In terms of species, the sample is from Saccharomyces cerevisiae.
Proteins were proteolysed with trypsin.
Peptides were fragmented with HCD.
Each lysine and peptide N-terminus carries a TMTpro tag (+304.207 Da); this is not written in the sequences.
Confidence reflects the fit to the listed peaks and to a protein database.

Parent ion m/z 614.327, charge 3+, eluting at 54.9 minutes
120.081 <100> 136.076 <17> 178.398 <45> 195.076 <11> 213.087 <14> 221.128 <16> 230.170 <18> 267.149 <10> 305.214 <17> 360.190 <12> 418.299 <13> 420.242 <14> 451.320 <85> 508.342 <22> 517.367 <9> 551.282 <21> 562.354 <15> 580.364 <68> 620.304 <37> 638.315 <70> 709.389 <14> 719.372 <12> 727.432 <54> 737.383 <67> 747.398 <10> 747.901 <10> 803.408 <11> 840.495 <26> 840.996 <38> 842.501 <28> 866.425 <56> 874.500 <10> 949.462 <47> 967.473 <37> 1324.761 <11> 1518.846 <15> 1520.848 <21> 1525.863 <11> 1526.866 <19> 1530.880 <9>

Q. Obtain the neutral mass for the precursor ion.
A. In daltons, 1839.959, from (m/z − 1.00728) × 3.

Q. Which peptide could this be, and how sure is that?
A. DMSVETFFEK
Est. probability: 99%

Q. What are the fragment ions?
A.
m/z 451.32: y1
m/z 580.36: y2
m/z 727.43: y3
m/z 874.50: y4
m/z 420.24: b1
m/z 551.28: b2
m/z 638.32: b3
m/z 737.38: b4
m/z 866.43: b5
m/z 967.47: b6
m/z 562.35: y2-H2O
m/z 620.30: b3-H2O
m/z 719.37: b4-H2O
m/z 949.46: b6-H2O
m/z 709.39: a4
m/z 120.08: Imm-F
m/z 305.21: cleaved tag